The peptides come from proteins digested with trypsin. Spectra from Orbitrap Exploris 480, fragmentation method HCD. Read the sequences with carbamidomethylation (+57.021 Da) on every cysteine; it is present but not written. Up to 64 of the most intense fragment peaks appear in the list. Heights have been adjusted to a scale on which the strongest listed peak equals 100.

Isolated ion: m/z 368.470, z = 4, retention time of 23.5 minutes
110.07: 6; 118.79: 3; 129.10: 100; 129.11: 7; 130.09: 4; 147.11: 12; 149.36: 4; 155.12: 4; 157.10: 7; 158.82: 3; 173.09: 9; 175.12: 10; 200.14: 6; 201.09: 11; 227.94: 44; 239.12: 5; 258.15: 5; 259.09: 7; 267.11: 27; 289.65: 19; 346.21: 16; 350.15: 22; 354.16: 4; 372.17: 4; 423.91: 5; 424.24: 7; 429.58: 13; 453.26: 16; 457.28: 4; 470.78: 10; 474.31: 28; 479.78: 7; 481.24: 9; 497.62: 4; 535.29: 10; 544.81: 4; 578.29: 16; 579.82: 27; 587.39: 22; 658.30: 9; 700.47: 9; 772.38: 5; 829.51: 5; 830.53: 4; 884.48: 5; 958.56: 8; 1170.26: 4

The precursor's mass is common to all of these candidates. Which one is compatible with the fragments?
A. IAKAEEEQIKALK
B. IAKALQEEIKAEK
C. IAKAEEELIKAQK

Candidate C: IAKAEEELIKAQK.

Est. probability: 99%
Matched peaks: 129.10 -> y1-H2O, 130.09 -> y1-NH3, 147.11 -> y1, 258.15 -> y2-NH3, 346.21 -> y3, 429.58 -> y11+++, 453.26 -> y12+++, 457.28 -> y4-NH3, 470.78 -> y8-H2O++, 474.31 -> y4, 479.78 -> y8++, 535.29 -> y9-H2O++, 579.82 -> y10++, 587.39 -> y5, 700.47 -> y6, 829.51 -> y7, 884.48 -> b8, 958.56 -> y8